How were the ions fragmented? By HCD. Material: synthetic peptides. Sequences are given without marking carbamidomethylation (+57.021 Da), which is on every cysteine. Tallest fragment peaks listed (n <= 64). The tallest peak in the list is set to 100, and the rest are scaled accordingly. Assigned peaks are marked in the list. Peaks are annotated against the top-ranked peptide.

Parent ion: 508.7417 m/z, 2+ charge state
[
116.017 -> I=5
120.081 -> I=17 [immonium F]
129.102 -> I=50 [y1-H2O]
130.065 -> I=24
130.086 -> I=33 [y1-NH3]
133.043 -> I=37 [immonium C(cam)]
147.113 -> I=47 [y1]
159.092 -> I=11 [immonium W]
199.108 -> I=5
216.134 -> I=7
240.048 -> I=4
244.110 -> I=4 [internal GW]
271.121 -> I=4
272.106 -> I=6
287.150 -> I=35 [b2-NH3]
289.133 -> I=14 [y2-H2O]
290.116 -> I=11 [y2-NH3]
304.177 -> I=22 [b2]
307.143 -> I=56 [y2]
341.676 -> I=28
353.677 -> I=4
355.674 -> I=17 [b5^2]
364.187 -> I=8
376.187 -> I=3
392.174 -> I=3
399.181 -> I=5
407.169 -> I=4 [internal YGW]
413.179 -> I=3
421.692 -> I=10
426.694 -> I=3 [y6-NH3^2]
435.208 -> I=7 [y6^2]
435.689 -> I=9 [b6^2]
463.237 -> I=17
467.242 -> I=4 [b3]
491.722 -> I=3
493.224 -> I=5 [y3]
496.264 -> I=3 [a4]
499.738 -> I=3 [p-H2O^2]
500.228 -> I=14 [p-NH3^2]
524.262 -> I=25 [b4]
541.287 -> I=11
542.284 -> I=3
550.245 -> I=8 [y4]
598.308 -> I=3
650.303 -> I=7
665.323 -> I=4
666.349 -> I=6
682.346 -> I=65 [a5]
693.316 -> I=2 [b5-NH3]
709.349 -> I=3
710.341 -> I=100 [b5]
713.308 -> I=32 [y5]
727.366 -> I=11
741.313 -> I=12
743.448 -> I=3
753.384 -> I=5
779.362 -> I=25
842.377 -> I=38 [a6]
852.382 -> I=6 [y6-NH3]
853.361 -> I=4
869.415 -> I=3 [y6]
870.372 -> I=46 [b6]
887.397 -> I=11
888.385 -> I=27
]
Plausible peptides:
- FRYGWCK (99%)
Modified residues: only the fixed ones
Molecular formula: C48H65N13O10S
Calculated monoisotopic mass: 1015.4698 Da
Mass error: -0.9 ppm
Explained intensity: 73%
Neutral mass: 1015.469 Da
Order taken from the database: none